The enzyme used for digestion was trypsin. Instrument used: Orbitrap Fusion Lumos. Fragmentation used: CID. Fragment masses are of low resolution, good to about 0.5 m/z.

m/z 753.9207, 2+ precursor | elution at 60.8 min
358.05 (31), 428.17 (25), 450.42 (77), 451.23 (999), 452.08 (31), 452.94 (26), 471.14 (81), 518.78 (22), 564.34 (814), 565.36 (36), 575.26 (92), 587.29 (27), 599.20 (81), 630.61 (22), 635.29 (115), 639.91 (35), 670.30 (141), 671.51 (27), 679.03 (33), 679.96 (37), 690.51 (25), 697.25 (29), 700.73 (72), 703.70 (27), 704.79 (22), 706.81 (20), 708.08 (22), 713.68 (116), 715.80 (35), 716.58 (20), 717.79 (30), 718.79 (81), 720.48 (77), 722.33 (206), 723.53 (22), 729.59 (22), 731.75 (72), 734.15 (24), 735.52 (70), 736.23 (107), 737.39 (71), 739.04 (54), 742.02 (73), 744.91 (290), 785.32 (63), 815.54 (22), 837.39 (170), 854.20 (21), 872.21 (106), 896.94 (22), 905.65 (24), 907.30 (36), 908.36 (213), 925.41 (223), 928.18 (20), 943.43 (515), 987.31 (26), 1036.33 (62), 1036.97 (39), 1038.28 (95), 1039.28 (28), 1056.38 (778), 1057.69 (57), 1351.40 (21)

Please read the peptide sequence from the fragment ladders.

Precursor (2+) at m/z 753.9207: neutral mass 1505.827 Da.

We read the y series from the C-terminus, starting from water plus a proton (19.018):
y1 451.23: +432.21 = K(+304.21)
y2 564.34: +113.11 = L/I
y3 635.29: +70.95 = A
y4 722.33: +87.04 = S
y5 837.39: +115.06 = D
y6 908.36: +70.97 = A
Going from the last y ion to the whole peptide (MH+): 598.47 = an open gap

The b series is read from the N-terminus and starts from a proton (1.007):
b 358.05: +357.04 = an open gap
b 471.14: +113.09 = L/I
b 599.20: +128.06 = Q
b 670.30: +71.10 = A
b 785.32: +115.02 = D
b 872.21: +86.89 = S
b 943.43: +71.22 = A
b 1056.38: +112.95 = L/I
From the last b ion up to MH+ less water: 432.44 = K(+304.21)

These singly charged ions give only part of the sequence: (357.04 Da)LQADSALK[TMTpro]. L = Leu or Ile.

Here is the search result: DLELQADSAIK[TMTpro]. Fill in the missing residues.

The gap of 357.04 is DLE, calculated 357.154.
Whole peptide: calculated 1505.826 Da, measured 1505.827.

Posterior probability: 0.99
Explained peaks:
y1: 451.23
y2: 564.34
y3: 635.29
y4: 722.33
y5: 837.39
y6: 908.36
y7^2+: 518.78
y8^2+: 575.26
y9^2+: 639.91
b3: 358.05
b4: 471.14
b5: 599.20
b6: 670.30
b7: 785.32
b8: 872.21
b9: 943.43
b10: 1056.38
b8-18: 854.20
b9-18: 925.41
b10-18: 1038.28
precursor-18^2+: 744.91
y1 isotope: 452.08
y2 isotope: 565.36
y4 isotope: 723.53
b10-18 isotope: 1039.28